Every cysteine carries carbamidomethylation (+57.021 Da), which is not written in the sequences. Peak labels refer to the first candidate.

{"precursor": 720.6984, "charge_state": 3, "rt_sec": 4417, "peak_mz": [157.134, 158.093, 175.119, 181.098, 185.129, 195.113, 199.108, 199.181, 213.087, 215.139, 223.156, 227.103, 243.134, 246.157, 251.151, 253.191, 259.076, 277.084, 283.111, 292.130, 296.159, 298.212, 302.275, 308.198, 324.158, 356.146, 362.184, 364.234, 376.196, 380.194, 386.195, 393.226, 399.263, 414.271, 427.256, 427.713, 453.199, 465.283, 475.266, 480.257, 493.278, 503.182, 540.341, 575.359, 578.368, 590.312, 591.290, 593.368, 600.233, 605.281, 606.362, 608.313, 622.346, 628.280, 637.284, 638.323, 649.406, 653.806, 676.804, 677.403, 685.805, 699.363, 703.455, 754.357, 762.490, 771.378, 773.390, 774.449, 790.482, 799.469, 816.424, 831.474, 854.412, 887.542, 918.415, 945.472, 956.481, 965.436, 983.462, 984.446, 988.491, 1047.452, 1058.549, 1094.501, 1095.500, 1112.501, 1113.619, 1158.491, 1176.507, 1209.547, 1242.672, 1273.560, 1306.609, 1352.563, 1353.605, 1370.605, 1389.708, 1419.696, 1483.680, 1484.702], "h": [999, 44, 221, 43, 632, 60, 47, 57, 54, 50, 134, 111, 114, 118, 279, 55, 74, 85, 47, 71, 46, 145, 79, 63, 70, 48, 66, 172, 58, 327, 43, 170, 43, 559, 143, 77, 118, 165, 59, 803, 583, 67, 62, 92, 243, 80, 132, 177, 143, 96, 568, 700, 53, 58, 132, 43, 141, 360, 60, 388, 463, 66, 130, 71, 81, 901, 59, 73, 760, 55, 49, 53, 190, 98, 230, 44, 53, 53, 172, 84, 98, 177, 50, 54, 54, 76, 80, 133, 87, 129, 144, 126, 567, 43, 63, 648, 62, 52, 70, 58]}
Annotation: 175.119 (y1) | 246.157 (y2) | 393.226 (y3) | 480.257 (y4) | 608.313 (y5) | 771.378 (y6) | 386.195 (y6^2) | 918.415 (y7) | 1047.452 (y8) | 1176.507 (y9) | 1273.560 (y10) | 637.284 (y10^2) | 1370.605 (y11) | 685.805 (y11^2) | 1483.680 (y12) | 988.491 (y16^2) | 185.129 (b2) | 298.212 (b3) | 427.256 (b4) | 540.341 (b5) | 677.403 (b6) | 790.482 (b7) | 887.542 (b8) | 1113.619 (b10) | 1242.672 (b11) | 1389.708 (b12) | 158.093 (y1-17) | 376.196 (y3-17) | 590.312 (y5-18) | 591.290 (y5-17) | 754.357 (y6-17) | 854.412 (y7-64) | 983.462 (y8-64) | 1112.501 (y9-64) | 1158.491 (y9-18) | 605.281 (y10-64^2) | 628.280 (y10-18^2) | 1306.609 (y11-64) | 1353.605 (y11-17) | 653.806 (y11-64^2) | 676.804 (y11-18^2) | 1419.696 (y12-64) | 956.481 (y16-64^2) | 157.134 (a2) | 399.263 (a4) | 649.406 (a6) | 762.490 (a7) | 699.363 (precursor-64^3) | 195.113 (int(PP)) | 199.108 (int(PE-28)) | 215.139 (int(LE-28)) | 223.156 (int(LH-28)) | 227.103 (int(PE)) | 243.134 (int(LE)) | 251.151 (int(LH)) | 259.076 (int(EM[+15.9949]-18)) | 277.084 (int(EM[+15.9949])) | 292.130 (int(YQ)) | 308.198 (int(LPP)) | 324.158 (int(PPE)) | 356.146 (int(PEE)) | 362.184 (int(ELH-18)) | 364.234 (int(LHL)) | 380.194 (int(ELH)) | 453.199 (int(PPEE)) | 493.278 (int(LELH)) | 503.182 (int(PEEM[+15.9949])) | 600.233 (int(PPEEM[+15.9949]))
Interpretation: ALLELHLPPEEM[+15.9949]YQSFAR 99%
Mods: oxidation on M12
Theoretical neutral mass: 2159.0721 Da
Error: +0.6 ppm
Bond coverage: 16 of 17
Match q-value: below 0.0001
Source protein: EF2, translation elongation factor 2 (EF2, D7FZQ6)
Protein positions: 203-220
Taxon: Ectocarpus siliculosus

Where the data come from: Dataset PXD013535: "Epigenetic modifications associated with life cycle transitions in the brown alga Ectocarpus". Source organism: Ectocarpus siliculosus. The sample: strain: Ec32; material: histones from isolated nuclei; extract: acid-extracted histones, SDS-PAGE gel band, protease digest. Digest: trypsin. Spectra were recorded on Q Exactive HF-X using HCD fragmentation.